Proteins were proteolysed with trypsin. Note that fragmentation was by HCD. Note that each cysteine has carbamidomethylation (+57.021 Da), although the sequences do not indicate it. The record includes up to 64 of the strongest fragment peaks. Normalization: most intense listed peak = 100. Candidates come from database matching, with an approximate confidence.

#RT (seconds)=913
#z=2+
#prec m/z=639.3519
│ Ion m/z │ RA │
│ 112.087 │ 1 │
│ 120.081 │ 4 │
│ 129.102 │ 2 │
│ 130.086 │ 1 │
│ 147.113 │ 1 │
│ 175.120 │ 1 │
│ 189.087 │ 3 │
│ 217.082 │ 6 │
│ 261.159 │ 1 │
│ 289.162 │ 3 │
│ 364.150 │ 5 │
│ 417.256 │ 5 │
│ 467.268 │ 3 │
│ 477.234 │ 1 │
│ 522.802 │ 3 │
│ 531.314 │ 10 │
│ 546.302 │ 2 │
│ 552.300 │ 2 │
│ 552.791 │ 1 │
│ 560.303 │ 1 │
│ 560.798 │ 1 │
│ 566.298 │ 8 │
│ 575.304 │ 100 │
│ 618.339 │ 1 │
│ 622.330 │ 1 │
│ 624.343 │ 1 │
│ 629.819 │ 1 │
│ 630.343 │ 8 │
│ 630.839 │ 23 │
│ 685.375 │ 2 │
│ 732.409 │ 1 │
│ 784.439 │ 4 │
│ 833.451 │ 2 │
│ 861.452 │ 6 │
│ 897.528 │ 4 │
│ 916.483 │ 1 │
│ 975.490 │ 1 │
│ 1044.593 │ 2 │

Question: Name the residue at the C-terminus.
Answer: The residue is lysine (K).

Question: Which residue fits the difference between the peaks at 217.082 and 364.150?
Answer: Here the gap is 147.068, a match for phenylalanine (F) with its residue mass of 147.068.

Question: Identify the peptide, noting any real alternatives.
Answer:
* SEFLVRENRK [99%]

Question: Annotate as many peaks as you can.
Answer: 112.087 imm. R-NH3, 120.081 imm. F, 129.102 y1-H2O+, 130.086 y1-NH3+, 147.113 y1+, 189.087 a2+, 217.082 b2+, 261.159 int FL, 364.150 b3+, 417.256 y3+, 477.234 b4+, 522.802 y8-NH3++, 531.314 y8++, 546.302 y4+, 566.298 b9++, 630.343 prec-H2O++, 630.839 prec-NH3++, 685.375 y5-NH3+, 732.409 b6+, 784.439 y6-NH3+, 833.451 a7+, 861.452 b7+, 897.528 y7-NH3+, 975.490 b8+, 1044.593 y8-NH3+

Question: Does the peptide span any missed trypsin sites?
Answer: 2, on the C-terminal side of R6 and R9.

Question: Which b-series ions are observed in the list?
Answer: b2, b3, b4, b6, b7, b8 and b9.

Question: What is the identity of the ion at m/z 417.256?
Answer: The peak at m/z 417.256 belongs to y3+, i.e. the last 3 residues (NRK), charge 1+.

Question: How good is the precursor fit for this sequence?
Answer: The calculated m/z comes out at 639.3517, for an error of +0.4 ppm.